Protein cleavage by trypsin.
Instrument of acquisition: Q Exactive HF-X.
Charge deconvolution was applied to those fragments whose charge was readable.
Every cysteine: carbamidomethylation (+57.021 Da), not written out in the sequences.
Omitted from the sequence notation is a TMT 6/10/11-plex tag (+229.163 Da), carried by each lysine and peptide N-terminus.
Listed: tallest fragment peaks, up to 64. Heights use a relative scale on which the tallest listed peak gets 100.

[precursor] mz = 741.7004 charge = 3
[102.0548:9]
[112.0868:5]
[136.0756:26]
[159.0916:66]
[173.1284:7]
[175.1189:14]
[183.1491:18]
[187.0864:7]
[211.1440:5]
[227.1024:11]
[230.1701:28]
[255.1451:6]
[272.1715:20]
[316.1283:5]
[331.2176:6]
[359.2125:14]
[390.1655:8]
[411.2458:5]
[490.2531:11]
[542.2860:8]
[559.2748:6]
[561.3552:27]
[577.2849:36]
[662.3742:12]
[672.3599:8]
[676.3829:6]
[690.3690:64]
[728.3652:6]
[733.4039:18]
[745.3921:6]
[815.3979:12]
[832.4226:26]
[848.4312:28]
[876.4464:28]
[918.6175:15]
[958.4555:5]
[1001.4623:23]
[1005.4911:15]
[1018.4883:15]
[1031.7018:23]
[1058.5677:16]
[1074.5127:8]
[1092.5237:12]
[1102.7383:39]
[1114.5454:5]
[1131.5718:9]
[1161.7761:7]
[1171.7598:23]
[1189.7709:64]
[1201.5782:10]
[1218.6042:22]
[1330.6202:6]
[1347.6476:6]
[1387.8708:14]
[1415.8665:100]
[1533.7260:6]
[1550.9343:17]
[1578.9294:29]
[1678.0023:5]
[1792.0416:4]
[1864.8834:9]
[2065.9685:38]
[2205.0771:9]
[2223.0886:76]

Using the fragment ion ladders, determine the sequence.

For precursor m/z 741.7004 and charge 3+: neutral mass 2222.079 Da.

For the y series, read from the C-terminus and start from water plus a proton (19.018):
y1 175.1189: +156.1011 = R
y2 272.1715: +97.0526 = P
y(n) 745.3921: +473.2206 = an unassigned stretch
y(n) 832.4226: +87.0305 = S
y(n) 1018.4883: +186.0657 = possibly W, or A + D, or E + G (order not shown)
y(n) 1131.5718: +113.0835 = L/I
y(n) 1218.6042: +87.0324 = S
y(n) 1347.6476: +129.0434 = E
y(n) 1533.7260: +186.0784 = W
y(n) 1864.8834: +331.1574 = an unassigned stretch
End of the y ladder to MH+: 358.20 = E with the terminal +229.16

b ladder, starting at 1.007 for a proton, read from the N-terminus:
b1 359.2125: +358.2052 = E with the terminal +229.16
b2 490.2531: +131.0406 = M
b3 577.2849: +87.0318 = S
b4 690.3690: +113.0841 = L/I
b5 876.4464: +186.0774 = W
b6 1005.4911: +129.0447 = E
b7 1092.5237: +87.0326 = S

Together the steps give EMSLWESL{186.0657}S{473.2206}PR, with each open stretch written as its mass. Any L could be I.

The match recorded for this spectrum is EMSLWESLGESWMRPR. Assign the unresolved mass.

Gap 186.0657 -> GE (186.064)
Gap 473.2206 -> WMR (473.221)
Calculated mass 2222.082 Da; observed 2222.079 Da.

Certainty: 99%
Peak identities: Imm-E (102.05), Imm-R-NH3 (112.09), Imm-W (159.09), y1 (175.12), cleaved tag (230.17), y2-NH3 (255.15), y2 (272.17), WE internal (316.13), a1 (331.22), b1 (359.21), y3-NH3 (411.25), b2 (490.25), y4-NH3 (542.29), b3-H2O (559.27), b3 (577.28), a4 (662.37), b4-H2O (672.36), b4 (690.37), y5-NH3 (728.37), y5 (745.39), y6-NH3 (815.40), y6 (832.42), b5 (876.45), y8-NH3 (1001.46), b6 (1005.49), y8 (1018.49), b7-H2O (1074.51), b7 (1092.52), y9-NH3 (1114.55), y9 (1131.57), y10-NH3 (1201.58), y10 (1218.60), y11-NH3 (1330.62), y11 (1347.65), y12 (1533.73), y15 (1864.88), precursor (2223.09)